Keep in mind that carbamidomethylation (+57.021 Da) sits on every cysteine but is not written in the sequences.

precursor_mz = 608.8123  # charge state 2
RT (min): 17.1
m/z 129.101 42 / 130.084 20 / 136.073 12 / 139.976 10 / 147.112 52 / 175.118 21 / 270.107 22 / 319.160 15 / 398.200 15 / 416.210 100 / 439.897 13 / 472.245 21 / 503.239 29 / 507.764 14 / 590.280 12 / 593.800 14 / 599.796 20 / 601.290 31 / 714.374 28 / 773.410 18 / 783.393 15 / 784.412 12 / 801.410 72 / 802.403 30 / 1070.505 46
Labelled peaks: 147.112: y1, 319.160: y3, 416.210: y4, 503.239: y5, 472.245: b4, 601.290: b5, 714.374: b6, 801.410: b7, 1070.505: b10, 129.101: y1-H2O, 130.084: y1-NH3, 398.200: y4-H2O, 783.393: b7-H2O, 773.410: a7, 599.796: prec-H2O^2+, 270.107: internal-PGD
Match: SRLDEISPGDK (near certain, 99%)
Mods: none | Calculated monoisotopic mass: 1215.6095 Da | Error: +0.4 ppm | Intensity explained: 80% | Neutral mass: 1215.610 Da

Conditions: Peptides were produced with trypsin as the protease. Mass spectrometer Orbitrap Exploris 480, fragmentation HCD.